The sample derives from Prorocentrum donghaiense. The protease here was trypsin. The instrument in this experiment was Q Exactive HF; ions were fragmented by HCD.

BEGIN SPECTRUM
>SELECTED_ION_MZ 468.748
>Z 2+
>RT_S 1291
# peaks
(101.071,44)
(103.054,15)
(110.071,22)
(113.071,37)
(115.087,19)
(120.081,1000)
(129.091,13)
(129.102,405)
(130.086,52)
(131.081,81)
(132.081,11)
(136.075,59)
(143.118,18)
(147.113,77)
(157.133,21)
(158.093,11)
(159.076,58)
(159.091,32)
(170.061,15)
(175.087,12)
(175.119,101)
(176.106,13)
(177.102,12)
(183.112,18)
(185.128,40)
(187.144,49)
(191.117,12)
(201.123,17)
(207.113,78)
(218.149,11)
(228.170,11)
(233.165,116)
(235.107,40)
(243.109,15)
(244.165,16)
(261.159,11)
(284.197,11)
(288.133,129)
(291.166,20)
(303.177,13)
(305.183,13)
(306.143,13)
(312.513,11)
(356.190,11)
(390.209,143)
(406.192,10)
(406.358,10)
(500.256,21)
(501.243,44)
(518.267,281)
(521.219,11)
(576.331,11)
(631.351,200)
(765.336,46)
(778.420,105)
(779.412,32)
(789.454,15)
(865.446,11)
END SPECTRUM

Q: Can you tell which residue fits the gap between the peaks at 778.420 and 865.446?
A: The observed gap, 87.026, agrees with the residue mass of serine (S), 87.032.

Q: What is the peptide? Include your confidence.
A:
* ASFLQSQR 99%

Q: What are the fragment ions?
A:
ion	m/z
Imm-Q	101.071
Imm-F	120.081
a2	131.081
y1-NH3	158.093
b2	159.076
y1	175.119
int. SF-CO	207.113
int. FL-CO	233.165
int. SF	235.107
int. FL	261.159
b3-H2O	288.133
y2	303.177
b3	306.143
y3	390.209
y4-H2O	500.256
y4-NH3	501.243
y4	518.267
y5	631.351
y6	778.420
y7	865.446